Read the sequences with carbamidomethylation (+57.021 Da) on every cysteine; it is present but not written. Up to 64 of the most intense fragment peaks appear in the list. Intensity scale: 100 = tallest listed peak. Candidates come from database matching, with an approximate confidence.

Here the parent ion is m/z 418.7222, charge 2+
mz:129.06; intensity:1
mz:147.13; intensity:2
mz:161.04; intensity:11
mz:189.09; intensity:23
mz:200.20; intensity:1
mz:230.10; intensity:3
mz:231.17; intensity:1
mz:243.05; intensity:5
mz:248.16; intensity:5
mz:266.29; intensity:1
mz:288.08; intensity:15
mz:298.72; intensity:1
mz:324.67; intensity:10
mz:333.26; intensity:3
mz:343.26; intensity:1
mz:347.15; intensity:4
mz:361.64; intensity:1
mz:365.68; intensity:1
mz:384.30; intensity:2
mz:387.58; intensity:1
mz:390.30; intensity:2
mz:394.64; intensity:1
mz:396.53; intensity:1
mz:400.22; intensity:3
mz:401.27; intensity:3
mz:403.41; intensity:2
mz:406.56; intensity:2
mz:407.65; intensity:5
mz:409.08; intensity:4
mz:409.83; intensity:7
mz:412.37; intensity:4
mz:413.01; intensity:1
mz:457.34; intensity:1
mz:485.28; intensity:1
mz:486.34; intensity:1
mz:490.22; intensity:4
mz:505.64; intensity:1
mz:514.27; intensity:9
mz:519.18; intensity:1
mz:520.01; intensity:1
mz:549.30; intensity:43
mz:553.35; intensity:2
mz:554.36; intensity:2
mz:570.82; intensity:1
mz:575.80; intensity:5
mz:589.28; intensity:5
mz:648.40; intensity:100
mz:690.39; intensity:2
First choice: GMVMAVTK
Match probability: 99%
Calculated mass: 835.4296 Da; Error: +0.3 ppm; Explained intensity: 76%; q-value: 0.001; From protein: Threonine synthase (thrC, A0A0H3KG89); Organism: Staphylococcus aureus
Annotation: [(248.16, "y2 +TK"), (347.15, "y3 +V"), (549.30, "y5 +MA"), (648.40, "y6 +V"), (324.67, "y6 2+"), (189.09, "b2 +GM"), (288.08, "b3 +V"), (490.22, "b5 +MA"), (589.28, "b6 +V"), (690.39, "b7 +T"), (230.10, "y2-H2O"), (400.22, "y4-H2O"), (161.04, "a2"), (409.83, "precursor-H2O 2+")]

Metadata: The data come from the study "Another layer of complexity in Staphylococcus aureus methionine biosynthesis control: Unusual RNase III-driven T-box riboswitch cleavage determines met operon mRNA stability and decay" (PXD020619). Organism of origin: Staphylococcus aureus subsp. aureus str. Newman. Conditions of this sample: strain: Newman; material: cells; medium: chemically defined medium without methionine; treatment: methionine addition after methionine deprivation; dose: 10 mM methionine; time: 60 min after methionine addition; method: Orbitrap Elite, label-free. The protein sample was treated with trypsin for digestion. Method used for fragmentation: CID. Expect fragment mass errors of up to 0.5 m/z.